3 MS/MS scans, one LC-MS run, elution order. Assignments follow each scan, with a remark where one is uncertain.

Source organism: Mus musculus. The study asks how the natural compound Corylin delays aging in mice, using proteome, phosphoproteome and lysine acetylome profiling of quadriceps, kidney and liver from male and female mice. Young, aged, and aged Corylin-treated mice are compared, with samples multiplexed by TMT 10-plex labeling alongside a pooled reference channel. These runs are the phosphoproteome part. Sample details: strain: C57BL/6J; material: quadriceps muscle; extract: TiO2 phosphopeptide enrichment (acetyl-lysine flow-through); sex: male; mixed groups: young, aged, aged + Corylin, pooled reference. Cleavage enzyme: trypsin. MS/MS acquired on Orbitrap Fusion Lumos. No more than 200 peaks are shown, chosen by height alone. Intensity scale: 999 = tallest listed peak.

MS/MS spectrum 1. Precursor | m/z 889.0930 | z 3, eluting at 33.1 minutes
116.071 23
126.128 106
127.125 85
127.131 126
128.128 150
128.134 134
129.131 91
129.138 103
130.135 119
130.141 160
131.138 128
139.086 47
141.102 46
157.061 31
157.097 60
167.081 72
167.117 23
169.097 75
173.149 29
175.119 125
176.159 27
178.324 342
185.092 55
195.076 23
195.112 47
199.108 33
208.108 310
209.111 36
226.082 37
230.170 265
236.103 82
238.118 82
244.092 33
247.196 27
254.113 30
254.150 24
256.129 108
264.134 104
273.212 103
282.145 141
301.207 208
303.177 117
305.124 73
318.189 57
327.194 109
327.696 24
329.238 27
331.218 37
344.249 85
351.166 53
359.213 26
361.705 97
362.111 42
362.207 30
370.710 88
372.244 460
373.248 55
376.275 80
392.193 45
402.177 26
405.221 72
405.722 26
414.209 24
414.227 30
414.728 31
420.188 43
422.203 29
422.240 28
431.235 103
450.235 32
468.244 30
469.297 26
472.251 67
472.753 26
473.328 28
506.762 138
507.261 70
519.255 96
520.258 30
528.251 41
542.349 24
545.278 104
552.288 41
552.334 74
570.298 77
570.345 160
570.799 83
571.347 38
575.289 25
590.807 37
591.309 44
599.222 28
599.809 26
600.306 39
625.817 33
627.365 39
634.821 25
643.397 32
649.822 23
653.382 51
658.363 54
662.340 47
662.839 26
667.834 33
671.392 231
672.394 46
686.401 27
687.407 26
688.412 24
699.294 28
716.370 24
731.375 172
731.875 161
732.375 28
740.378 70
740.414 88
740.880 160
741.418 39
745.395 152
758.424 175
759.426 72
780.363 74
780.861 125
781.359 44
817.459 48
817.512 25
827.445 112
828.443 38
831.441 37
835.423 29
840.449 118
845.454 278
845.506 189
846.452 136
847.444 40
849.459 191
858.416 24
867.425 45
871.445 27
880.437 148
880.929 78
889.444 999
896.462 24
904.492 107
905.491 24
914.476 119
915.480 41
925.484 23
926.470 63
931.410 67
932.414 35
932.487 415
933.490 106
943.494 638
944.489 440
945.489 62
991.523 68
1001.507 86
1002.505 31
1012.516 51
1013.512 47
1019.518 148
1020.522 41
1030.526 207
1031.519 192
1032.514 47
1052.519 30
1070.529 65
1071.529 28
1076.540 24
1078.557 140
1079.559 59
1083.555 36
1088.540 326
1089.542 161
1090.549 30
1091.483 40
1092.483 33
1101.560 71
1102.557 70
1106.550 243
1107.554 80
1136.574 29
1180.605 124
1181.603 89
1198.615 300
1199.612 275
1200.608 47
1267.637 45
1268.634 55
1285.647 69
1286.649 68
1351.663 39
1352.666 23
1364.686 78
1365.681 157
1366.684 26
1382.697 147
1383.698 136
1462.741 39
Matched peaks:
m/z 943.494: y9+
m/z 372.244: b2+
m/z 944.489: y9+ 13C
m/z 932.487: b8+
m/z 1088.540: b10-H2O+
m/z 1198.615: y12+
m/z 845.454: b7+
m/z 1199.612: y12+ 13C
m/z 230.170: whole tag
m/z 1106.550: b10+
m/z 671.392: b5+
m/z 301.207: b1+
m/z 1030.526: y10+
m/z 758.424: b6+
m/z 731.375: y15-H3PO4++
m/z 1089.542: b10-H2O+ 13C
m/z 731.875: y15-H3PO4++ 13C
m/z 130.141: tag reporter
m/z 570.345: b4+
m/z 745.395: y7+
m/z 128.128: tag reporter
m/z 1019.518: b9+
m/z 282.145: internal SPP
m/z 1078.557: a10+
m/z 506.762: y10-H2O++
m/z 846.452: b7+ 13C
m/z 128.134: tag reporter
m/z 131.138: tag reporter
m/z 127.131: tag reporter
m/z 175.119: y1+
m/z 780.861: y15++ 13C
m/z 1180.605: y12-H2O+
m/z 914.476: b8-H2O+
m/z 130.135: tag reporter
m/z 303.177: y3+
m/z 827.445: b7-H2O+
m/z 256.129: internal PAS
m/z 904.492: a8+
m/z 126.128: tag reporter
m/z 933.490: b8+ 13C
m/z 545.278: y5+
m/z 264.134: internal SPP-H2O
m/z 129.138: tag reporter
m/z 273.212: a1+
m/z 431.235: y4+
m/z 129.131: tag reporter
m/z 1181.603: y12-H2O+ 13C
m/z 740.414: b6-H2O+
m/z 1001.507: b9-H2O+
m/z 127.125: tag reporter
m/z 344.249: a2+
m/z 238.118: internal PAS-H2O
m/z 1107.554: b10+ 13C
m/z 1364.686: y14-H3PO4+
m/z 169.097: internal AP
m/z 780.363: y15++
m/z 552.334: b4-H2O+
m/z 167.081: internal SP-H2O
m/z 759.426: b6+ 13C
m/z 1101.560: y11+
m/z 507.261: y10-H2O++ 13C
m/z 1102.557: y11+ 13C
m/z 991.523: a9+
m/z 472.251: y9++
m/z 926.470: y9-NH3+
m/z 945.489: y9+ 13C2
m/z 157.097: internal SP-CO
m/z 1079.559: a10+ 13C
m/z 185.092: internal SP
m/z 1268.634: y13-H3PO4+ 13C
m/z 373.248: b2+ 13C
m/z 658.363: y6+
m/z 1012.516: y10-H2O+
m/z 653.382: b5-H2O+
m/z 817.459: a7+
m/z 1013.512: y10-H2O+ 13C
m/z 195.112: internal PP
m/z 1200.608: y12+ 13C2
m/z 672.394: b5+ 13C
m/z 141.102: internal AP-CO
m/z 1267.637: y13-H3PO4+
m/z 781.359: y15++ 13C2
m/z 591.309: y12-H2O++ 13C
m/z 362.111: internal PPS(ph)
m/z 1020.522: b9+ 13C
m/z 915.480: b8-H2O+ 13C
m/z 528.251: y5-NH3+
m/z 741.418: b6-H2O+ 13C
m/z 571.347: b4+ 13C
m/z 828.443: b7-H2O+ 13C
m/z 590.807: y12-H2O++
m/z 1083.555: y11-H2O+
m/z 199.108: internal PT
m/z 643.397: a5+
m/z 1002.505: b9-H2O+ 13C
m/z 1090.549: b10-H2O+ 13C2
m/z 732.375: y15-H3PO4++ 13C2
m/z 469.297: b3+
m/z 472.753: y9++ 13C
m/z 599.809: y12++
m/z 905.491: a8+ 13C
m/z 414.209: y4-NH3+
m/z 542.349: a4+
m/z 925.484: y9-H2O+
m/z 167.117: internal PP-CO
Top hit: (tmt)-AAPTTSSSSSPPS(ph)PASPTSLNQGAR
How sure: 0.75
Competing matches: (tmt)-AAPTTSSSSS(ph)PPSPASPTSLNQGAR - 0.20
The peaks do not settle the modification site.
Measured neutral mass: 2664.257 Da

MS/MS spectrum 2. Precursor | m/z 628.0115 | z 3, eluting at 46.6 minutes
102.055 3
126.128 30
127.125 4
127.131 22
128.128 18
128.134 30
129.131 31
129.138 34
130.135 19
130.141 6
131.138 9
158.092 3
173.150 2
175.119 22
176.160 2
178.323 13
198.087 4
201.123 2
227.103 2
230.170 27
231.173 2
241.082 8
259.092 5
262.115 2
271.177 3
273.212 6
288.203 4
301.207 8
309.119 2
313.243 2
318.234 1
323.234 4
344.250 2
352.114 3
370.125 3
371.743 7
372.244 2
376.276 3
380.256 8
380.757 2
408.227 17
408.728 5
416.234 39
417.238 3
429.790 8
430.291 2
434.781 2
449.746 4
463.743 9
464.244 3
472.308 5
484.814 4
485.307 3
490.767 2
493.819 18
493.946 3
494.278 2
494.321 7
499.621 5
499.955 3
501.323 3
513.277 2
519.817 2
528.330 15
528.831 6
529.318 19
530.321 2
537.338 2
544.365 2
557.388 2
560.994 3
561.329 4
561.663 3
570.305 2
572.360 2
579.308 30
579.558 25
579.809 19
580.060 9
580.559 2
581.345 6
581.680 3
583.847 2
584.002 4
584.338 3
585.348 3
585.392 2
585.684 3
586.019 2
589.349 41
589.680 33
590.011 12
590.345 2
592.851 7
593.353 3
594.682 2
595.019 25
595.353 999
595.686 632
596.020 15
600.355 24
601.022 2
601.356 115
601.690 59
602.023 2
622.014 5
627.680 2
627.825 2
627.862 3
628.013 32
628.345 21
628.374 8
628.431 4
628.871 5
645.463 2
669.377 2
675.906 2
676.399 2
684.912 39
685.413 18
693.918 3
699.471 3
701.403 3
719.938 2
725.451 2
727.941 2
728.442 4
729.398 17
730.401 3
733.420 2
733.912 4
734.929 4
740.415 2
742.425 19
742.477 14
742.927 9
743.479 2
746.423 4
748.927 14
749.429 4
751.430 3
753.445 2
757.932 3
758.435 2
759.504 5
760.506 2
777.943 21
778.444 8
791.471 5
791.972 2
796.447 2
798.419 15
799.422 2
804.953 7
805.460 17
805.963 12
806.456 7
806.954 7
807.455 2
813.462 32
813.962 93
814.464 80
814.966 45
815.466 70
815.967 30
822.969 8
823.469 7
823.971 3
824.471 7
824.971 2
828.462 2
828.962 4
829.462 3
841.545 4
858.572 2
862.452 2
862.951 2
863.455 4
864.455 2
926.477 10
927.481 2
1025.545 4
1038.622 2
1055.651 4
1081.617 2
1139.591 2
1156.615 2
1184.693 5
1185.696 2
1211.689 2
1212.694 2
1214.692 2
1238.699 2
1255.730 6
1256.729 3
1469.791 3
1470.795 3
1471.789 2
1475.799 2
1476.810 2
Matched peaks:
m/z 595.353: p-H3PO4+++
m/z 595.686: p-H3PO4+++ 13C
m/z 684.912: y10-H3PO4++
m/z 416.234: b2+
m/z 129.138: tag reporter
m/z 628.013: p+++
m/z 129.131: tag reporter
m/z 126.128: tag reporter
m/z 128.134: tag reporter
m/z 230.170: whole tag
m/z 600.355: b4+
m/z 127.131: tag reporter
m/z 175.119: y1+
m/z 628.345: p+++ 13C
m/z 130.135: tag reporter
m/z 529.318: b3+
m/z 742.425: y11-H3PO4++
m/z 493.819: y6++
m/z 128.128: tag reporter
m/z 685.413: y10-H3PO4++ 13C
m/z 729.398: b5+
m/z 596.020: p-H3PO4+++ 13C2
m/z 528.330: y7-H3PO4++
m/z 798.419: b6-H3PO4+
m/z 748.927: b10-H3PO4++
m/z 742.477: y4-NH3+
m/z 926.477: b7-H3PO4+
m/z 742.927: y11-H3PO4++ 13C
m/z 131.138: tag reporter
m/z 380.256: y4++
m/z 301.207: b1+
m/z 429.790: y5++
m/z 494.321: y6++ 13C
m/z 371.743: y4-NH3++
m/z 592.851: y8-H3PO4++
m/z 130.141: tag reporter
m/z 528.831: y7-H3PO4++ 13C
m/z 1255.730: y9-H3PO4+
m/z 273.212: a1+
m/z 472.308: internal NK(tmt)
m/z 759.504: y4+
m/z 622.014: p-H2O+++
m/z 1184.693: y8-H3PO4+
m/z 1055.651: y7-H3PO4+
m/z 749.429: b10-H3PO4++ 13C
m/z 1025.545: b8-H3PO4+
m/z 841.545: y5-NH3+
m/z 288.203: y2+
m/z 323.234: y3++
m/z 127.125: tag reporter
m/z 102.055: immonium E
m/z 485.307: y6-NH3++
m/z 1256.729: y9-H3PO4+ 13C
m/z 417.238: b2+ 13C
m/z 593.353: y8-H3PO4++ 13C
m/z 271.177: y2-NH3+
m/z 701.403: a5+
m/z 730.401: b5+ 13C
m/z 501.323: a3+
m/z 158.092: y1-NH3+
m/z 858.572: y5+
m/z 743.479: y4-NH3+ 13C
m/z 530.321: b3+ 13C
m/z 572.360: a4+
m/z 799.422: b6-H3PO4+ 13C
m/z 927.481: b7-H3PO4+ 13C
m/z 380.757: y4++ 13C
m/z 1185.696: y8-H3PO4+ 13C
m/z 231.173: whole tag 13C
m/z 1139.591: b9-H3PO4+
m/z 760.506: y4+ 13C
m/z 645.463: y3+
m/z 430.291: y5++ 13C
m/z 585.392: internal NK(tmt)L
m/z 372.244: y4-NH3++ 13C
Top hit: (tmt)-ADIAES(ph)QVNK(tmt)LR
How sure: 0.99
Calculated mass: 1881.0127 Da
Measured neutral mass: 1881.013 Da

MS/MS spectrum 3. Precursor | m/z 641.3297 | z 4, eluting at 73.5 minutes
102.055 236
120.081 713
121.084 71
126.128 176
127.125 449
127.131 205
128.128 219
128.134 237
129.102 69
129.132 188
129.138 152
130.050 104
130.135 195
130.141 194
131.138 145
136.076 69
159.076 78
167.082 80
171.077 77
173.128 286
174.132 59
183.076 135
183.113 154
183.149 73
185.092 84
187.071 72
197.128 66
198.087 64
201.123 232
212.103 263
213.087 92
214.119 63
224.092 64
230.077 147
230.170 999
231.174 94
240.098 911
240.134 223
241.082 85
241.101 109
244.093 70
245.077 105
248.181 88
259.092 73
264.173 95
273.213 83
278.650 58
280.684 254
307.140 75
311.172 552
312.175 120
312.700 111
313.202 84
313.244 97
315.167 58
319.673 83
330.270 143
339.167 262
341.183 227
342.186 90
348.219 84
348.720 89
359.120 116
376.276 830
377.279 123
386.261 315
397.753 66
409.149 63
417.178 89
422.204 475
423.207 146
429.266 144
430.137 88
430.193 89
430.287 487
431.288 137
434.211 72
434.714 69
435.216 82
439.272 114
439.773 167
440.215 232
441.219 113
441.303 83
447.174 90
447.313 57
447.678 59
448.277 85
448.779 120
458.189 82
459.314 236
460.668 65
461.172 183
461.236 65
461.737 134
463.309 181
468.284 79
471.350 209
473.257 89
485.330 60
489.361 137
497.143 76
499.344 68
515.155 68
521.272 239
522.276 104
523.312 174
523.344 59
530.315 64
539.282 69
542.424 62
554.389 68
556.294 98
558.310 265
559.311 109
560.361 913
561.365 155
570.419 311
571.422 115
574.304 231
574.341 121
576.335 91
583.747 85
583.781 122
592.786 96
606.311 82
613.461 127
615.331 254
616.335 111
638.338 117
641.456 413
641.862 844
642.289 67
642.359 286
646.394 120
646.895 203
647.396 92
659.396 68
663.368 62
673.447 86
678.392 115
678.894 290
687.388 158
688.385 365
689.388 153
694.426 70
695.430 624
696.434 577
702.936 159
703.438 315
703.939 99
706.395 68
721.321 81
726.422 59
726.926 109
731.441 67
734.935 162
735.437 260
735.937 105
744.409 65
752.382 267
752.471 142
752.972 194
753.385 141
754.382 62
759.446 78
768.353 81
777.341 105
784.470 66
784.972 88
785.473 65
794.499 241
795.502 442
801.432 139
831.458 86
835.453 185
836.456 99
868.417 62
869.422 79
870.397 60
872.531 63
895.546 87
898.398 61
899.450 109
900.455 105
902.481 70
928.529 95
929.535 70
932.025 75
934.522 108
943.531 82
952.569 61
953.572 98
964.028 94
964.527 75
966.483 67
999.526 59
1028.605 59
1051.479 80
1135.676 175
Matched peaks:
m/z 230.170: whole tag
m/z 240.098: b3-H3PO4+
m/z 376.276: y1+
m/z 120.081: immonium F
m/z 127.125: tag reporter
m/z 688.385: y4-CH4SO+
m/z 752.382: y4+
m/z 339.167: b4-H3PO4+
m/z 735.437: y8++ 13C
m/z 128.134: tag reporter
m/z 459.314: y2-CH4SO+
m/z 102.055: immonium E
m/z 440.215: b5-H3PO4+
m/z 128.128: tag reporter
m/z 127.131: tag reporter
m/z 130.135: tag reporter
m/z 130.141: tag reporter
m/z 752.972: y9-CH4SO++ 13C
m/z 129.132: tag reporter
m/z 835.453: y5-CH4SO+
m/z 126.128: tag reporter
m/z 523.312: y2+
m/z 734.935: y8++
m/z 702.936: y8-CH4SO++
m/z 689.388: y4-CH4SO+ 13C
m/z 129.138: tag reporter
m/z 131.138: tag reporter
m/z 752.471: y9-CH4SO++
m/z 753.385: y4+ 13C
m/z 183.076: b2-H3PO4+
m/z 377.279: y1+ 13C
m/z 574.341: y3-CH4SO+
m/z 646.394: y7-CH4SO++
m/z 638.338: y3+
m/z 678.392: y7++
m/z 441.219: b5-H3PO4+ 13C
m/z 241.101: b3-H3PO4+ 13C
m/z 899.450: y5+
m/z 934.522: y6-CH4SO+
m/z 900.455: y5+ 13C
m/z 735.937: y8++ 13C2
m/z 836.456: y5-CH4SO+ 13C
m/z 231.174: whole tag 13C
m/z 784.972: y9++ 13C
m/z 319.673: y3++
m/z 768.353: b8-H3PO4+
m/z 121.084: immonium F 13C
m/z 539.282: b6-H3PO4+
m/z 784.470: y9++
m/z 785.473: y9++ 13C2
m/z 754.382: y4+ 13C2
m/z 726.422: y8-NH3++
Top hit: (ac)-AS(ph)GVTVNDEVIK(tmt)VFNDM(ox)K(tmt)
How sure: 0.95
Calculated mass: 2561.2854 Da
Measured neutral mass: 2561.290 Da